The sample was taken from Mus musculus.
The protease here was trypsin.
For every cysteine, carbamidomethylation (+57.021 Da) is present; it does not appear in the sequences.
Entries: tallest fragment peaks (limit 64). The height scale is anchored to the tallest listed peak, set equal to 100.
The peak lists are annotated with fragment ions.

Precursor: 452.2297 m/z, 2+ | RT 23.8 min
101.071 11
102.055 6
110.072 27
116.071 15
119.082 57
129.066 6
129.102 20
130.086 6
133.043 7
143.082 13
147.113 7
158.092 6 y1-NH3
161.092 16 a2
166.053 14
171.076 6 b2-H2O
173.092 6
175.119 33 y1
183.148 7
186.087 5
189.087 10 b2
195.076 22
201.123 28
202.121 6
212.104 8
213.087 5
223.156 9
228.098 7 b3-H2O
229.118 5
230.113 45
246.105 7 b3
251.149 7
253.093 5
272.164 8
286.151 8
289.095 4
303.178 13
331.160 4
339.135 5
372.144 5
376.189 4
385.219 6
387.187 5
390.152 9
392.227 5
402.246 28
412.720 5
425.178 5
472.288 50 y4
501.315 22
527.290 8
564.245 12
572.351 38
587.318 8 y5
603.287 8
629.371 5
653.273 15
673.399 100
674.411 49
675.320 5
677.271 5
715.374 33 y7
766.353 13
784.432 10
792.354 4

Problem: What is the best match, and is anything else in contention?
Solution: STGADPVTR (0.99)
Probably co-isolated: TQTAVVQR/2 at m/z 451.76, with b2 at 230.113, y2 at 303.178, b3 at 331.160, y3 at 402.246, y4 at 501.315, y5 at 572.351, y6 at 673.399